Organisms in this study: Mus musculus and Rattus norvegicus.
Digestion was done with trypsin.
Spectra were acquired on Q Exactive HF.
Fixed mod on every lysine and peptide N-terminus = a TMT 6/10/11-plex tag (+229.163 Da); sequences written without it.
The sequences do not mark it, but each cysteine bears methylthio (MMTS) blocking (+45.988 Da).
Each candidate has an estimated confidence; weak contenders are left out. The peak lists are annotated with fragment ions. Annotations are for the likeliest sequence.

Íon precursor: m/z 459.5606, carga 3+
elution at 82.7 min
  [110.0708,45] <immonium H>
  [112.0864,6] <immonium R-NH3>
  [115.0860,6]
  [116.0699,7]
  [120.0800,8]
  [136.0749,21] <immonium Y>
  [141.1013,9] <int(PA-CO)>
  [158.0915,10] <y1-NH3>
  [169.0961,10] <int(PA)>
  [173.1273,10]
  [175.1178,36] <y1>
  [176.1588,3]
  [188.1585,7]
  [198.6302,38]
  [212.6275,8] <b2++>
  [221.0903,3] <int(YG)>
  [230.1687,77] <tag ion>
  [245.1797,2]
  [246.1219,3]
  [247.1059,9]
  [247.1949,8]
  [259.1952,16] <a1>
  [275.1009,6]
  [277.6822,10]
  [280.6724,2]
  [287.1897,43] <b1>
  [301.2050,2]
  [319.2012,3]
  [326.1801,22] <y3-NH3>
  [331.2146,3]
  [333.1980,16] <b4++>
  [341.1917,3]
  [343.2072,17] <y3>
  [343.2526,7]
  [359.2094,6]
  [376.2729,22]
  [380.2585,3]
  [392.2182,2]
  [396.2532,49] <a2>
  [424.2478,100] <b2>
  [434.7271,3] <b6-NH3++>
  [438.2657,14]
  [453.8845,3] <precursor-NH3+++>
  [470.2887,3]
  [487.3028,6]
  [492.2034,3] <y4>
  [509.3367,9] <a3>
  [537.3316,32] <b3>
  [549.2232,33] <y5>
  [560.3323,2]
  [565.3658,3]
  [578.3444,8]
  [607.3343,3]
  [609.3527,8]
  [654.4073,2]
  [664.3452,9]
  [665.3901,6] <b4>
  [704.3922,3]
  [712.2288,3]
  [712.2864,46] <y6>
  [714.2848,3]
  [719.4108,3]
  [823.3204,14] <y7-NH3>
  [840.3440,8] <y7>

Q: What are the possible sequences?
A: GHLQYGCPAR - 99%

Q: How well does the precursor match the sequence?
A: Using the theoretical m/z of 459.5637, one obtains an error of -6.7 ppm.

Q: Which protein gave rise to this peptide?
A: Zinc finger CCHC domain-containing protein 7 (Zcchc7, B1AX39, Mus musculus), residues 267 to 276 (not unique: other genes encoding it, 1).

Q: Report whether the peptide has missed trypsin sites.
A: Missed cleavages: none.